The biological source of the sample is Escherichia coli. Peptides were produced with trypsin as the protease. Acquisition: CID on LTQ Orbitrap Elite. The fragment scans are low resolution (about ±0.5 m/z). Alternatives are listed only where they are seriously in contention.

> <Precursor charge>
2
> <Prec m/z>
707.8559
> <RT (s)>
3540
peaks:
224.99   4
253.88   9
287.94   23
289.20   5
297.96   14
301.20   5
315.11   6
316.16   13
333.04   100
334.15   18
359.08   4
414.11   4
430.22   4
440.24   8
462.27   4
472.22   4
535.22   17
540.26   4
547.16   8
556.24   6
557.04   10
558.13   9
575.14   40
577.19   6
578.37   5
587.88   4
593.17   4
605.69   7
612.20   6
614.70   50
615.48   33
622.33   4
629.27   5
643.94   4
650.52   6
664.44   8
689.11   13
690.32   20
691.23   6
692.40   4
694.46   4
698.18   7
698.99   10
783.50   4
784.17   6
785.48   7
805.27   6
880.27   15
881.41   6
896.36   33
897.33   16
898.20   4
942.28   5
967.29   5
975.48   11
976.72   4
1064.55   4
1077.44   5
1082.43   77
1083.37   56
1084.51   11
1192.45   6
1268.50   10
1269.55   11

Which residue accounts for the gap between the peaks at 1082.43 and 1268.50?
Observed difference: 186.07. Matching residue: tryptophan (W). Residue mass: 186.08.

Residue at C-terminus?
K = lysine.

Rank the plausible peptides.
GEPRPLTESDWK [almost certain]

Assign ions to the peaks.
y2 333.04, y4 535.22, y8 975.48, y10++ 614.70, b4 440.24, b8 880.27, b9 967.29, b10 1082.43, b11 1268.50, y2-H2O 315.11, y2-NH3 316.16, y3-H2O 430.22, b10-H2O 1064.55, a6 622.33, parent-H2O++ 698.99, b8 13C 881.41, b10 13C 1083.37

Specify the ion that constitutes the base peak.
Peak at m/z 333.04, assigned y2: the last 2 residues (WK), charge 1+.

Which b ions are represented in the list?
b4, b8, b9, b10 and b11.

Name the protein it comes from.
Glutathione synthetase (gshB, P58578), residues 242 to 253.